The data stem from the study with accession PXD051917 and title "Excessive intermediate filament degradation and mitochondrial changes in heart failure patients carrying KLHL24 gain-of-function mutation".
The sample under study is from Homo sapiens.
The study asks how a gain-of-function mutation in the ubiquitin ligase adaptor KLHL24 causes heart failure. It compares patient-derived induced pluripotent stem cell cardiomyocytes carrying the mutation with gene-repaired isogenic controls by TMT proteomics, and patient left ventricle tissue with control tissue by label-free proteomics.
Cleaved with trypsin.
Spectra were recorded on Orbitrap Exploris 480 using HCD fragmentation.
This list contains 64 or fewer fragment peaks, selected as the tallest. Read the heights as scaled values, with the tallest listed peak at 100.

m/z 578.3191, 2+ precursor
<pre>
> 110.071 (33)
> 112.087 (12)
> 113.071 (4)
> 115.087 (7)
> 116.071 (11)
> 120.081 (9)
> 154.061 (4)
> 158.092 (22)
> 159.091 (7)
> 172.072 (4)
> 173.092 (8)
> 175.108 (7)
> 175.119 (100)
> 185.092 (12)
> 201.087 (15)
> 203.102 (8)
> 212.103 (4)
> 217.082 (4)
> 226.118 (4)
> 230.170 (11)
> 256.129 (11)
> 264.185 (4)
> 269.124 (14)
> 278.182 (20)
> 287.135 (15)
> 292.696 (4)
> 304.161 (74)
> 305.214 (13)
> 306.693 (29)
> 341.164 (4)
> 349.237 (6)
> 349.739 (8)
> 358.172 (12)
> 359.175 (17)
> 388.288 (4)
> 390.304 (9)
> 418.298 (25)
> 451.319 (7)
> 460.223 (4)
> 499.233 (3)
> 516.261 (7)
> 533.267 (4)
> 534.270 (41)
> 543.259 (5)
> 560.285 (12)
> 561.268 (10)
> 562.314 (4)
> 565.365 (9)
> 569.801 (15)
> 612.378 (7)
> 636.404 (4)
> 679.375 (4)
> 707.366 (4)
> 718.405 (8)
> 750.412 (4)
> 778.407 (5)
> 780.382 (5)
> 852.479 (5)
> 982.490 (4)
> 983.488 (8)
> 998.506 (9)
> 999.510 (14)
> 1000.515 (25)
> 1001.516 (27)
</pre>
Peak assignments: 175.119 y1 +R, 304.161 y2 +E, 418.298 b1 +[+304.2071]-L, 565.365 b2 +F, 636.404 b3 +A, 852.479 b5 +TD, 158.092 y1-NH3, 287.135 y2-NH3, 390.304 a1, 569.801 p-NH3++, 112.087 imm. R-NH3, 120.081 imm. F, 305.214 intact tag
Peptide call: [+304.2071]-LFATDER (prob. 98%)
PTMs: a TMTpro tag on the N-terminus
Formula: C45[13C]7H83N11[15N]2O16
Monoisotopic mass: 1154.6256 Da
Intensity explained: 39%
Backbone bonds with an ion: 5 of 6
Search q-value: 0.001
Species: Homo sapiens
Measured neutral mass: 1154.624 Da